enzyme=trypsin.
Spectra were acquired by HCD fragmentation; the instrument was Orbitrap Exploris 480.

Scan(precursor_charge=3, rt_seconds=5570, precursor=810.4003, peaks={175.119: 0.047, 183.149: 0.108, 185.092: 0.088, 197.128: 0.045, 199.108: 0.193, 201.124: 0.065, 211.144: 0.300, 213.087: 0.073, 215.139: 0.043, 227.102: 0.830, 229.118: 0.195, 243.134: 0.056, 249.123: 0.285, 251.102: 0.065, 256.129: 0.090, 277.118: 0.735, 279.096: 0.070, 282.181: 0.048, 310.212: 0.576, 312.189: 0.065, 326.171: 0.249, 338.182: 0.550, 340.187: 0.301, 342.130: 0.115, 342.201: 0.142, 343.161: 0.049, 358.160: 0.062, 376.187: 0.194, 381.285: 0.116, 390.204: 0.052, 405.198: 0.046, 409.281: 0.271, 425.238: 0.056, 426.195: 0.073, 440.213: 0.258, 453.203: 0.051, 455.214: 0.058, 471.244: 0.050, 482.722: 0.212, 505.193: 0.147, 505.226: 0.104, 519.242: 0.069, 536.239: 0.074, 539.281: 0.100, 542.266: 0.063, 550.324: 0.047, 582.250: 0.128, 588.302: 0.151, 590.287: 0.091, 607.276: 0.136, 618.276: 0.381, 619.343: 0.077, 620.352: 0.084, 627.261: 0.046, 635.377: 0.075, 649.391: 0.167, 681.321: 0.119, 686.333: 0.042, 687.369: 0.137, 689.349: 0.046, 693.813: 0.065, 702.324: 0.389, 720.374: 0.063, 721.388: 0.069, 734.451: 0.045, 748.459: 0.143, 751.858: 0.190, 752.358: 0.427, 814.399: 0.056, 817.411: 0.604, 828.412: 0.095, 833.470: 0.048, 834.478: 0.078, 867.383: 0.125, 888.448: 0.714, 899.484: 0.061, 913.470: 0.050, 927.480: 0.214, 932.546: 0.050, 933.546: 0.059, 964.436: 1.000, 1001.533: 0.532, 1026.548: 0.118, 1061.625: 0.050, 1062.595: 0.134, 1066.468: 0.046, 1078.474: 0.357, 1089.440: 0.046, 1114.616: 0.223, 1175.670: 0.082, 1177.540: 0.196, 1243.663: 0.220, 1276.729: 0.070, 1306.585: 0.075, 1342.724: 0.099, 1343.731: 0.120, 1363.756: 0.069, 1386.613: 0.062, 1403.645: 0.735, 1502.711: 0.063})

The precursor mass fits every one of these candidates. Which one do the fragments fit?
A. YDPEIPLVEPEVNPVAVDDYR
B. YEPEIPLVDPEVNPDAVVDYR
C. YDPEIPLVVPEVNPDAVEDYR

Selected: C, YDPEIPLVVPEVNPDAVEDYR.

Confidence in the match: high
Assignments: y1 175.119, a2 251.102, b2 279.096, int. PLV 310.212, int. VPE 326.171, y2 338.182, int. PEI 340.187, int. DPE 342.130, int. EVN 343.161, int. PLVV 409.281, int. VVPE 425.238, int. VNPD 426.195, int. PEVN 440.213, y3 453.203, int. DPEI 455.214, y8²⁺ 482.722, b4 505.193, int. PEIPL 550.324, y4 582.250, b5 618.276, int. PDAVED 627.261, int. PLVVPE 635.377, int. PEIPLV 649.391, y5 681.321, y12-NH3²⁺ 693.813, y12²⁺ 702.324, y13²⁺ 751.858, y6 752.358, b7 828.412, y7 867.383, b8 927.480, y8 964.436, b9 1026.548, y9 1078.474, y10 1177.540, y11 1306.585, y12-NH3 1386.613, y12 1403.645, y13 1502.711
Further peaks fit a co-eluting peptide: FEVELIAPIAMEEK/2 at m/z 809.92, with b2 277.118, b3 376.187, y3 405.198, b4 505.226, y4 536.239, y5 607.276, y7 817.411, y8 888.448, b8 899.484, y9 1001.533, y10 1114.616, y11 1243.663, y12 1342.724